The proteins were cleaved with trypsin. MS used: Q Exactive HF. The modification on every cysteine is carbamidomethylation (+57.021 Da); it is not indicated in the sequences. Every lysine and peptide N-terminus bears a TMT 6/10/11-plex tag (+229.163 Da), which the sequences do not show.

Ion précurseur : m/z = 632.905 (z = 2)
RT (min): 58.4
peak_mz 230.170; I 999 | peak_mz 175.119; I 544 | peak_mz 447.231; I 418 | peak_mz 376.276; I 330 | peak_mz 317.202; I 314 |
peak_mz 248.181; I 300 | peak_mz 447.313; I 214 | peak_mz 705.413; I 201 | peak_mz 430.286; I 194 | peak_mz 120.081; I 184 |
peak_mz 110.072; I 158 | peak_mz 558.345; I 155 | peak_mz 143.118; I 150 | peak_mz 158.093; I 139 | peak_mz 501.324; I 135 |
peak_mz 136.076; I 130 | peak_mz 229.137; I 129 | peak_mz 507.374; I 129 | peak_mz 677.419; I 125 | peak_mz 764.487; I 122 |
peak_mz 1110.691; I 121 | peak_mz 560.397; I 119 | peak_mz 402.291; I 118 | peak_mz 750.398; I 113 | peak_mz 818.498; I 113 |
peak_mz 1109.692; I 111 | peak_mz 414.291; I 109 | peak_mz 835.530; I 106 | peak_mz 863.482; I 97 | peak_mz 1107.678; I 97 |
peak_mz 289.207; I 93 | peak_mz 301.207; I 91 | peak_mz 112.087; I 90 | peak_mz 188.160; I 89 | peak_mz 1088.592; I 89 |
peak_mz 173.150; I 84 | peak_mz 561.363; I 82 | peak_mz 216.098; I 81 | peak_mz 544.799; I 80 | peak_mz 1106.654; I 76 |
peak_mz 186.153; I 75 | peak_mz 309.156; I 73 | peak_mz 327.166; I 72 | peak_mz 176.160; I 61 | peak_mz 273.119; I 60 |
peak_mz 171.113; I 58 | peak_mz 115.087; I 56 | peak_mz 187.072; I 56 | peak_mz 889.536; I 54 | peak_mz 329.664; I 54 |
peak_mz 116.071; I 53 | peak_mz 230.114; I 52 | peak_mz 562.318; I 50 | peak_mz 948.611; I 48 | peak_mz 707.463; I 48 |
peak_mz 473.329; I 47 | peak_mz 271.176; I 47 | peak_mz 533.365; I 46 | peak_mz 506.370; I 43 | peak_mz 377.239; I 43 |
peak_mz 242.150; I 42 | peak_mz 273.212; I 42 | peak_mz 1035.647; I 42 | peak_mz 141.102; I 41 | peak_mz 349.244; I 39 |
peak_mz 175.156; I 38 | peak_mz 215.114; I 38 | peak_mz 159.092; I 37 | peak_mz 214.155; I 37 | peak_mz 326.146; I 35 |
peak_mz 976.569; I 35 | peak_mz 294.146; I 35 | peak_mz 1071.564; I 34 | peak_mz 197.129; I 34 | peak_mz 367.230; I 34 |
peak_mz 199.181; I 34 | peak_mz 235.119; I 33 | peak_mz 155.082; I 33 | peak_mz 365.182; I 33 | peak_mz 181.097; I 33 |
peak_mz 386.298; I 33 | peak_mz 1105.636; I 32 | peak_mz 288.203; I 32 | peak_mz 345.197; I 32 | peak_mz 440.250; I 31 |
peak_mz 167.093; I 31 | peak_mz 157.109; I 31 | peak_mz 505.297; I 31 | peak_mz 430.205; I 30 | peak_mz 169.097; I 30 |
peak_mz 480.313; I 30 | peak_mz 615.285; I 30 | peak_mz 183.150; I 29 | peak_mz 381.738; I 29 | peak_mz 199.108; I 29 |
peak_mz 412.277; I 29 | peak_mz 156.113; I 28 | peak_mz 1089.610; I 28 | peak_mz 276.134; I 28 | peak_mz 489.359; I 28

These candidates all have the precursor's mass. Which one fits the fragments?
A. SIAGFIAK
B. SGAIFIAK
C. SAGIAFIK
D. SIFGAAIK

Chosen: A (SIAGFIAK). A count of matched b and y ions gives 14 for A, 10 for B, 7 for C and 9 for D.

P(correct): 0.99
Marked peaks: 120.081 is imm. F | 230.170 is cleaved tag | 242.150 is internal IAG | 276.134 is internal AGF | 289.207 is a1+ | 317.202 is b1+ | 376.276 is y1+ | 402.291 is a2+ | 412.277 is b2-H2O+ | 430.286 is b2+ | 447.313 is y2+ | 473.329 is a3+ | 501.324 is b3+ | 558.345 is b4+ | 560.397 is y3+ | 677.419 is a5+ | 705.413 is b5+ | 707.463 is y4+ | 764.487 is y5+ | 818.498 is b6+ | 835.530 is y6+ | 889.536 is b7+ | 948.611 is y7+